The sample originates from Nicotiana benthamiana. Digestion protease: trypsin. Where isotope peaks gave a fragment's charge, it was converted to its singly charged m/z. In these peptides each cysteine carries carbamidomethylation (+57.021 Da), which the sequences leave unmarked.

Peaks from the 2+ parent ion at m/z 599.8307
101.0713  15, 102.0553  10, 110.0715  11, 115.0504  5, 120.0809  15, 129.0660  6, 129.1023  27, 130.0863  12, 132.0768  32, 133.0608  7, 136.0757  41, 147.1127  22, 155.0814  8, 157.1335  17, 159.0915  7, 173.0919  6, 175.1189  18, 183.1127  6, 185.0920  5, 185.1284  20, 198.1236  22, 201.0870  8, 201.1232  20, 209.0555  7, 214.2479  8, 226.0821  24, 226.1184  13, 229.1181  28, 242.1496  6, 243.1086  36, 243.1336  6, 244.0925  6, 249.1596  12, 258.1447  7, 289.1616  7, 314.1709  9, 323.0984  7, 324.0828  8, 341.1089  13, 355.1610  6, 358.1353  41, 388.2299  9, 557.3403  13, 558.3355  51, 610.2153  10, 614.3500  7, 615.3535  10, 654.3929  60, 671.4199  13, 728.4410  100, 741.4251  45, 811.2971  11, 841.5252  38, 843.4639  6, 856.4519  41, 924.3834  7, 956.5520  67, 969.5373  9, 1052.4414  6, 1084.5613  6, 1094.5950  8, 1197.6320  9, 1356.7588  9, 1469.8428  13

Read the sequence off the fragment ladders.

Precursor neutral mass is 1197.647 Da (m/z 599.8307, charge state 2+).

y series | from C-terminus | start H2O + H+ (19.018):
y1 175.1189: +156.1011 = R
y2 289.1616: +114.0427 = N
y3 388.2299: +99.0683 = V
y5 558.3355: +170.1056 = tentatively A + V, or G + L/I, order unknown
y6 671.4199: +113.0844 = L/I
y7 728.4410: +57.0211 = G
y8 841.5252: +113.0842 = L/I
y9 956.5520: +115.0268 = D
Gap from the last y ion to MH+: 242.10 = tentatively N + Q, order unknown

b series, N-terminal residue first, counted from a proton (1.007):
b2 243.1086: +242.1013 = tentatively N + Q, order unknown
b3 358.1353: +115.0267 = D

Reading, N- to C-terminus: [242.1013]DLGL[170.1056]VNR (unresolved stretches are given as masses). L is written for L/I.

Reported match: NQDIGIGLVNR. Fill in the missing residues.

The gap of 242.1013 is NQ, calculated 242.102.
The gap of 170.1056 is GL, calculated 170.106.
Calculated mass 1197.647 Da; observed 1197.647 Da.

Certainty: 99%
Fragment assignments: 101.0713 [imm Q], 175.1189 [y1], 201.1232 [DI-CO internal], 226.0821 [b2-NH3], 229.1181 [DI internal], 243.1086 [b2], 244.0925 [QD internal], 289.1616 [y2], 341.1089 [b3-NH3], 358.1353 [b3], 388.2299 [y3], 558.3355 [y5], 654.3929 [y6-NH3], 671.4199 [y6], 728.4410 [y7], 841.5252 [y8], 956.5520 [y9]